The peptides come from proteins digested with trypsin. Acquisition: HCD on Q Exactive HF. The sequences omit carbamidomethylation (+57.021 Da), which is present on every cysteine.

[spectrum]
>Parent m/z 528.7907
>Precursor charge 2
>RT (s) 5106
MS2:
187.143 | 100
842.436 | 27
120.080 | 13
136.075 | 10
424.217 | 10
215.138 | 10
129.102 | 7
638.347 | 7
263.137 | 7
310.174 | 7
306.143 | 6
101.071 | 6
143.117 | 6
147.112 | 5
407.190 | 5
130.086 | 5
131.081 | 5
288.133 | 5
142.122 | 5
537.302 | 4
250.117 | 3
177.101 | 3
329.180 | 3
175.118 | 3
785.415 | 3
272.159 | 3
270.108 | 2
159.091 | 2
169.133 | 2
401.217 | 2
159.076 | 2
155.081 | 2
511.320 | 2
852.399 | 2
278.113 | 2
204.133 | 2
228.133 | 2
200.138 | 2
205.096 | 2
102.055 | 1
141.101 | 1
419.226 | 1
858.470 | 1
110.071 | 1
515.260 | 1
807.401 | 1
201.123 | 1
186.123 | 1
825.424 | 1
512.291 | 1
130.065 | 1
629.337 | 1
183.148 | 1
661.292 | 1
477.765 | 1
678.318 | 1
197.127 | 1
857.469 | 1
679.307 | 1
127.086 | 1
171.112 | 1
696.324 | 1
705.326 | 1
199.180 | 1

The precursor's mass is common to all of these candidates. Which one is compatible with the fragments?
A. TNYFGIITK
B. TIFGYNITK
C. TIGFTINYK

Result: C, TIGFTINYK. Tally of matched b and y ions: 2 for A, 6 for B and 10 for C.

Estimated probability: 0.99
Labelled peaks: 120.080: immonium F, 129.102: y1-H2O, 130.086: y1-NH3, 136.075: immonium Y, 143.117: int(IG-CO), 147.112: y1, 171.112: int(IG), 177.101: int(GF-CO), 187.143: a2, 197.127: b2-H2O, 200.138: int(IN-CO), 205.096: int(GF), 215.138: b2, 228.133: int(IN), 250.117: int(NY-CO), 272.159: b3, 278.113: int(NY), 288.133: int(GFT-H2O), 306.143: int(GFT), 310.174: y2, 329.180: int(TIN), 401.217: b4-H2O, 407.190: y3-NH3, 419.226: b4, 424.217: y3, 537.302: y4, 638.347: y5, 785.415: y6, 842.436: y7